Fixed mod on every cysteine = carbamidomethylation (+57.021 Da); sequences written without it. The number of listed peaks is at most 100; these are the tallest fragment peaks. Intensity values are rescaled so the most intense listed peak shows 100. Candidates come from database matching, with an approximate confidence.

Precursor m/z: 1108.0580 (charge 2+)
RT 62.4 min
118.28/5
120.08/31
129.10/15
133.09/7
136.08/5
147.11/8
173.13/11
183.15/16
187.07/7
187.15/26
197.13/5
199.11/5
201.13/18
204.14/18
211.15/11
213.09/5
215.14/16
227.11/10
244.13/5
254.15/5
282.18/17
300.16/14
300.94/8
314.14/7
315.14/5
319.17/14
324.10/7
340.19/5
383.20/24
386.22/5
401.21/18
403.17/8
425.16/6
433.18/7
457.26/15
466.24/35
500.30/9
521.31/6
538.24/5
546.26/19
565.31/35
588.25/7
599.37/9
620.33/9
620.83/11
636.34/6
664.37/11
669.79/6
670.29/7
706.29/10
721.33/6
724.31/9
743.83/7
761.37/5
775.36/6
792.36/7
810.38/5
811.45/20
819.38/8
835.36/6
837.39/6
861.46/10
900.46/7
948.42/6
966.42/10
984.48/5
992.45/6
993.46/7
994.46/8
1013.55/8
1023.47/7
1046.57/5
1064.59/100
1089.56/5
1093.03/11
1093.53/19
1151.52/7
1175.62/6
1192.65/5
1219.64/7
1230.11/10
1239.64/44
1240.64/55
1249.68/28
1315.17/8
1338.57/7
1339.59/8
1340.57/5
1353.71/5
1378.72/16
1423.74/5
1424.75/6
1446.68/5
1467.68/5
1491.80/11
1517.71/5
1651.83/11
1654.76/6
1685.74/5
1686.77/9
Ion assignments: 120.08: immonium F, 129.10: y1-H2O, 136.08: immonium Y, 147.11: y1, 187.07: b2, 187.15: internal LT-CO, 197.13: internal LT-H2O, 204.14: y2, 215.14: internal LT, 254.15: internal PGV, 300.16: b3, 319.17: y3, 324.10: internal YC, 383.20: b4-H2O, 401.21: b4, 403.17: internal CLE, 425.16: internal TYC, 466.24: y4, 538.24: internal LTYC, 546.26: b5-H2O, 565.31: y5, 664.37: y6, 706.29: b6-H2O, 724.31: b6, 811.45: y7, 819.38: b7-H2O, 837.39: b7, 948.42: b8-H2O, 1023.47: b9, 1064.59: y10, 1151.52: b10, 1175.62: y11-NH3, 1192.65: y11, 1249.68: y12, 1378.72: y13, 1491.80: y14, 1651.83: y15
Best hit: DALTYCLEGQPGVFVVFDGK
Match probability: 99%
Other possibilities: none found
Mods: only the fixed ones
Formula: C101H151N23O31S
Precursor error: +15.7 ppm
Explained intensity: 50%
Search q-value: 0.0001
Protein's organism: Brochothrix thermosphacta
Order taken from the database: D1-A2, P11-V13

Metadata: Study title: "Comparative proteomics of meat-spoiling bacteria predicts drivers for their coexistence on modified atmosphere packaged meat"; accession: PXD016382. Recorded for this sample: material: bacterial cells; medium: meat simulation medium; time: exponential growth phase. The proteins had been digested by trypsin. Instrument: Q Exactive HF-X, HCD.